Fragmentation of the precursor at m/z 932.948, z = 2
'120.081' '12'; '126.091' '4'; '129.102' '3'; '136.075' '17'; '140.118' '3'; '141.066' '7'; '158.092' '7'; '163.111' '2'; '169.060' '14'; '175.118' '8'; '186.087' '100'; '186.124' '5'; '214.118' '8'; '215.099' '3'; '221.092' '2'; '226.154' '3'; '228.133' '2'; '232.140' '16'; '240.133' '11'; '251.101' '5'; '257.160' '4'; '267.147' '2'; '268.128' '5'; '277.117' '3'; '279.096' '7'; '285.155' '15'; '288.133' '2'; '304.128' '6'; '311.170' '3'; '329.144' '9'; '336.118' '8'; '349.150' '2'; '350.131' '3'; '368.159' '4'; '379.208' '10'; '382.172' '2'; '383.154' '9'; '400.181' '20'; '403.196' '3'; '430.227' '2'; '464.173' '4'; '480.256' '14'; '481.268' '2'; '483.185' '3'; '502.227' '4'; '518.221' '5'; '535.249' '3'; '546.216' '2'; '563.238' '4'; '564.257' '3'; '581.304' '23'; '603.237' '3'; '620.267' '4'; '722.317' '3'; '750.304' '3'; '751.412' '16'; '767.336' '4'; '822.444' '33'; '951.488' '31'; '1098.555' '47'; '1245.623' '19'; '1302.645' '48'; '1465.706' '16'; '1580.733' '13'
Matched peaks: y1 +R at 175.118, y2 +G at 232.140, y3 +F at 379.208, y4 +T at 480.256, y5 +T at 581.304, y6 +K(ac) at 751.412, y7 +A at 822.444, y8 +E at 951.488, y9 +F at 1098.555, y10 +F at 1245.623, y11 +G at 1302.645, y12 +Y at 1465.706, y13 +D at 1580.733, b2 +AN at 186.087, b3 +V at 285.155, b4 +D at 400.181, b6 +YG at 620.267, b7 +F at 767.336, b2-NH3 at 169.060, b3-H2O at 267.147, b3-NH3 at 268.128, b4-H2O at 382.172, b4-NH3 at 383.154, b5-NH3 at 546.216, b6-NH3 at 603.237, b7-NH3 at 750.304, a2 at 158.092, a3 at 257.160, int(NV-CO) at 186.124, int(NV) at 214.118, int(YG) at 221.092, int(DY-CO) at 251.101, int(FE) at 277.117, int(DY) at 279.096, int(NVD) at 329.144, int(DYG) at 336.118, int(YGF) at 368.159, int(DYGF) at 483.185, immonium F at 120.081, immonium K(ac)-NH3 at 126.091, immonium Y at 136.075
Top hit: ANVDYGFFEAK(ac)TTFGR (0.98)
Modified residues: acetylation on K11 | Chemical formula: C86H121N21O26 | Share of listed intensity explained: 87% | Backbone bonds with an ion: 14 of 15 | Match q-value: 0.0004 | Protein's organism: Streptomyces coelicolor

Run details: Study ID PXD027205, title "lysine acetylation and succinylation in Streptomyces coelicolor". The sample material stems from Streptomyces coelicolor. Protein digestion was performed with trypsin. Tandem mass spectra were obtained on Q Exactive HF-X by means of HCD fragmentation.